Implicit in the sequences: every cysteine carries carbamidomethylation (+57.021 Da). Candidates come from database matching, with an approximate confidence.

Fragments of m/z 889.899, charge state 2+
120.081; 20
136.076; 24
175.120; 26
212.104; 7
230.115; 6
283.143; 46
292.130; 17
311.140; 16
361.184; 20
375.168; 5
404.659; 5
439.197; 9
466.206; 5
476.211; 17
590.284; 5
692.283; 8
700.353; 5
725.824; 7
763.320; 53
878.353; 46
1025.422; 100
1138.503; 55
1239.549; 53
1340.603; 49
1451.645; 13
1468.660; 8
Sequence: FYQTTLFDASEDADR
Reliability: confident
Calculated monoisotopic mass: 1777.7795 Da
Explained intensity: 96%
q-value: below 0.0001
Taxon: Brucella abortus
Stretches of unproven order: F1-Y2, S10-E11, A13-D14
Ion assignments:
120.081; 20 <Imm-F>
136.076; 24 <Imm-Y>
175.120; 26 <y1>
212.104; 7 <internal-QT-H2O>
230.115; 6 <internal-QT>
283.143; 46 <a2>
292.130; 17 <internal-YQ>
311.140; 16 <b2>
361.184; 20 <y3>
375.168; 5 <unassigned>
404.659; 5 <unassigned>
439.197; 9 <b3>
466.206; 5 <unassigned>
476.211; 17 <y4>
590.284; 5 <unassigned>
692.283; 8 <y6>
700.353; 5 <unassigned>
725.824; 7 <y13-H2O++>
763.320; 53 <y7>
878.353; 46 <y8>
1025.422; 100 <y9>
1138.503; 55 <y10>
1239.549; 53 <y11>
1340.603; 49 <y12>
1451.645; 13 <y13-NH3>
1468.660; 8 <y13>

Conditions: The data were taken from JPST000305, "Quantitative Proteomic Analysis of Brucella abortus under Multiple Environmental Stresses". Sample organism: Brucella abortus. Experimental condition: strain: 104-M; material: cells. Cleaved with trypsin. The instrument in this experiment was Q Exactive.